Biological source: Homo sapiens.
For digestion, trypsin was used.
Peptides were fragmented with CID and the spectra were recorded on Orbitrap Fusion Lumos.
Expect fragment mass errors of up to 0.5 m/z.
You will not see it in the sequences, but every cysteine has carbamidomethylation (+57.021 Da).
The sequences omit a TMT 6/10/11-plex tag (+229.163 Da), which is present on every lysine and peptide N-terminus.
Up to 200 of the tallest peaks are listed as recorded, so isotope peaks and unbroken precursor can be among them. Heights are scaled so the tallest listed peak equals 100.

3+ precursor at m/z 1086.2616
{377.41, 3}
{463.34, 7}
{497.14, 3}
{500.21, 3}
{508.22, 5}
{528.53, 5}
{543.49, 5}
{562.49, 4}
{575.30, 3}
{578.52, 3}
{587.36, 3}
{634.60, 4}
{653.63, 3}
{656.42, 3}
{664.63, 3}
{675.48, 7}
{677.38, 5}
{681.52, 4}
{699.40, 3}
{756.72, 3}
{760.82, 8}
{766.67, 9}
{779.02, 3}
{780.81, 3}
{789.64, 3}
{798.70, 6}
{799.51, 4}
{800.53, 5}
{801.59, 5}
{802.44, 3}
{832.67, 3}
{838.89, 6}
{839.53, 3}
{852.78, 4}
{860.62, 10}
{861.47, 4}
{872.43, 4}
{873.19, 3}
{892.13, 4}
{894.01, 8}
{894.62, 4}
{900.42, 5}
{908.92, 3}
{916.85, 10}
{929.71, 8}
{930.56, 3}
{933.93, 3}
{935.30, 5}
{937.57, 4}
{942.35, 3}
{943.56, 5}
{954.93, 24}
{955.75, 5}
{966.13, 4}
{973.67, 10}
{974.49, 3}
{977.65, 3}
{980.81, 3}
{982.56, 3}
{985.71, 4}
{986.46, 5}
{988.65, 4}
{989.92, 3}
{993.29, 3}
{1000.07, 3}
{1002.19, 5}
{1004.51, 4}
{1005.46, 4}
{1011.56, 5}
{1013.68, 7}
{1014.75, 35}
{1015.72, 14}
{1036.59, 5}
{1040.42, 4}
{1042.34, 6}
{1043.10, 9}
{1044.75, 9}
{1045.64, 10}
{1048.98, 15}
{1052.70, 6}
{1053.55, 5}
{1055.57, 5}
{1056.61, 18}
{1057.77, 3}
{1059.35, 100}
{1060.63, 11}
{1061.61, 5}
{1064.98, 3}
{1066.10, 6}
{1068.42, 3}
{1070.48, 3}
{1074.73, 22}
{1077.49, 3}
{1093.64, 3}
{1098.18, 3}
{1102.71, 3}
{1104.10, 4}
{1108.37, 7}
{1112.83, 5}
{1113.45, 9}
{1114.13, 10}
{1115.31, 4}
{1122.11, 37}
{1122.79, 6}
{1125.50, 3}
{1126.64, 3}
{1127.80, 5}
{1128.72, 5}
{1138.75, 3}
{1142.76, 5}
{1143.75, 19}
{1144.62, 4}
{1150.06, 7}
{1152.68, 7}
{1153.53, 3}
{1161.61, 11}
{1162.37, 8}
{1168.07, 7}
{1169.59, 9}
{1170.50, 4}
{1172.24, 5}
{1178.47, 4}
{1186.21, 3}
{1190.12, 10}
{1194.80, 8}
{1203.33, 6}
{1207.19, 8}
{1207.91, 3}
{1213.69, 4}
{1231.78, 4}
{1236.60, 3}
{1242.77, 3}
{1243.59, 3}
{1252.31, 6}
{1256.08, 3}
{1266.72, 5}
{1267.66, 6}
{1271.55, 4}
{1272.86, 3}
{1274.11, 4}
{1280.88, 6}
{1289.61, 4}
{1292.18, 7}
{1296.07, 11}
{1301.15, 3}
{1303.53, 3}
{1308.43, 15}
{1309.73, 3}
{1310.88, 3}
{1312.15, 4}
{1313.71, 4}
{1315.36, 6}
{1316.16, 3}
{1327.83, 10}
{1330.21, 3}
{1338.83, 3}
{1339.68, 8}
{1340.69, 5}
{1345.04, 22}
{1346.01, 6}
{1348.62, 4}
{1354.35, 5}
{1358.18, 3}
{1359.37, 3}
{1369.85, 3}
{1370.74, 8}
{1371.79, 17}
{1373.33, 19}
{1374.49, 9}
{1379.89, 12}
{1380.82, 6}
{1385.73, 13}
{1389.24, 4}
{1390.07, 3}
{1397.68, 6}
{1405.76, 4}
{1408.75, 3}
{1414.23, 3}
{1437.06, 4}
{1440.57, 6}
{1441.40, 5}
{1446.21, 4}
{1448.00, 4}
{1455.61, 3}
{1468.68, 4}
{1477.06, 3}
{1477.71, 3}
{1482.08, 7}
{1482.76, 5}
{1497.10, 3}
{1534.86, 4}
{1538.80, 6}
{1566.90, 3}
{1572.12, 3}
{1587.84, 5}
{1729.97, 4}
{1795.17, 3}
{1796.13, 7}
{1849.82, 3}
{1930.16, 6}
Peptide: TLVDMALTSPLQDDSINQAPLEIVSK (90%)
Elemental formula: C137[13C]8H244N32[15N]2O47S
Precursor error: -1.5 ppm
Intensity explained: 22%
Bond coverage: 12 of 25
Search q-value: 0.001
Taxon: Homo sapiens
Measured neutral mass: 3255.763 Da
Residues whose order the peaks leave open: T1-V3, D4-A6, P10-L11, Q12-D14, S15-I16, N17-A19, P20-E22, S25-K26
Fragment ions:
  463.34 y2
  543.49 b3
  562.49 y3
  675.48 y4
  860.62 b6
  861.47 b6 isotope
  973.67 b7
  974.49 b7 isotope
  1014.75 y7
  1015.72 y7 isotope
  1048.98 y17^2
  1056.61 b8-H2O
  1057.77 b8-H2O isotope
  1074.73 b8
  1113.45 b19-H2O^2
  1122.11 b19^2
  1143.75 b9-H2O
  1144.62 b9-H2O isotope
  1161.61 b9 or b20-H2O^2
  1327.83 y10
  1371.79 b11
  1729.97 b14
  1930.16 b16